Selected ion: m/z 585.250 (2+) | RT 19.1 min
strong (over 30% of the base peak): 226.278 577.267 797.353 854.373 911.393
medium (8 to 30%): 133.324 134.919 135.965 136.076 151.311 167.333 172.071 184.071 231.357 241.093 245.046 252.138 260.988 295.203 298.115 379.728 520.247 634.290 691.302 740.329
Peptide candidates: {"GGGSGGGYGGGSGSR": "confident"}
Elemental formula: C44H68N18O20 | Calculated mass: 1168.4857 Da | Share of listed intensity explained: 53% | Bonds covered: 7 of 14 | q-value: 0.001 | From protein: Keratin, type I cytoskeletal 9 (KRT9, P35527) | Measured neutral mass: 1168.485 Da
Matched peaks: 520.247 y6, 577.267 y7, 740.329 y8, 797.353 y9, 854.373 y10, 911.393 y11, 172.071 b3, 241.093 b4-H2O, 298.115 b5-H2O, 136.076 Y immonium

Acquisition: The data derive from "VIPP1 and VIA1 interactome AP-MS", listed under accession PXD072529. Species listed for the study: Synechocystis sp. PCC 6803 and Chlamydomonas reinhardtii. The digesting enzyme was trypsin. Fragmentation by HCD.